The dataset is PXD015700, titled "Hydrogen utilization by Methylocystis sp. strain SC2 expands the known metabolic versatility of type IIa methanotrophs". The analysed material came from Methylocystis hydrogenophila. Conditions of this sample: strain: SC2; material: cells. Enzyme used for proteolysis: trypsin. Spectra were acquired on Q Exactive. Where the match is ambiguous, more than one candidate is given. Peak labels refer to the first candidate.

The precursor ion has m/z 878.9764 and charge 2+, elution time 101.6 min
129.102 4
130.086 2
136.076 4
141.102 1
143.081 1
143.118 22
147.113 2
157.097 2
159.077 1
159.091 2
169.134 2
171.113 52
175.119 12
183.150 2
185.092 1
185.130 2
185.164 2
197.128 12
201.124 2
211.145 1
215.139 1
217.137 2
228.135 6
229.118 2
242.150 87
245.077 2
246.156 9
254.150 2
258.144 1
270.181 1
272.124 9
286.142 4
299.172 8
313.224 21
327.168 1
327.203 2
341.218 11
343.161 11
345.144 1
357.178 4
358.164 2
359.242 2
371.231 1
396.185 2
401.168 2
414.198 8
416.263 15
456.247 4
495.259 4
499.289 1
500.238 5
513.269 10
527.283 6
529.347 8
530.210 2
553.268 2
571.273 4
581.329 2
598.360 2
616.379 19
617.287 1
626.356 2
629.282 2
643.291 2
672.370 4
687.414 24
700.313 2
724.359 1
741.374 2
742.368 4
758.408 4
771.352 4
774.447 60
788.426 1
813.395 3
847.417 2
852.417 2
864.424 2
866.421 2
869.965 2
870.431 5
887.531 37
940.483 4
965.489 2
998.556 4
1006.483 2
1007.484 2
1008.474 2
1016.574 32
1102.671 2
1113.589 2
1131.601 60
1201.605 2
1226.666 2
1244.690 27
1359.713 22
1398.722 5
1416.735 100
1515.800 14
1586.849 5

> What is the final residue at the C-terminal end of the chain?
Arginine [R].

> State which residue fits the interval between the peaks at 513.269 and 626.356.
The gap amounts to 113.087; the matching residue is leucine or isoleucine (L/I) at residue mass 113.084.

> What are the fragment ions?
m/z 175.119: y1
m/z 246.156: y2
m/z 359.242: y3
m/z 416.263: y4
m/z 529.347: y5
m/z 616.379: y6
m/z 687.414: y7
m/z 774.447: y8
m/z 887.531: y9
m/z 1016.574: y10
m/z 1131.601: y11
m/z 1244.690: y12
m/z 1359.713: y13
m/z 1416.735: y14
m/z 1515.800: y15
m/z 758.408: y15^2
m/z 1586.849: y16
m/z 171.113: b2
m/z 242.150: b3
m/z 341.218: b4
m/z 513.269: b6
m/z 626.356: b7
m/z 741.374: b8
m/z 1398.722: b15
m/z 998.556: y10-H2O
m/z 1113.589: y11-H2O
m/z 1226.666: y12-H2O
m/z 495.259: b6-H2O
m/z 852.417: b9-H2O
m/z 965.489: b10-H2O
m/z 143.118: a2
m/z 313.224: a4
m/z 598.360: a7
m/z 869.965: prec-H2O^2
m/z 129.102: VG-CO internal
m/z 143.081: AA internal
m/z 157.097: VG internal
m/z 159.077: SA internal
m/z 185.130: LA internal
m/z 201.124: LS internal
m/z 228.135: AVG internal
m/z 229.118: DL internal
m/z 245.077: DE internal
m/z 258.144: SLG internal
m/z 272.124: VGD internal
m/z 286.142: GDL internal
m/z 299.172: AAVG internal
m/z 343.161: AVGD internal
m/z 358.164: LDE internal
m/z 371.231: SLGL internal
m/z 401.168: GDLD internal

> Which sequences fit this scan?
* VAAVGDLDELSASLGLAR (95%)

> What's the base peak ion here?
At m/z 1416.735 the ion is y14, which denotes the last 14 residues (GDLDELSASLGLAR), charge 1+.

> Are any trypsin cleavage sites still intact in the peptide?
Zero missed sites.

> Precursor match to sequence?
The error is +0.9 ppm relative to the theoretical m/z of 878.9756.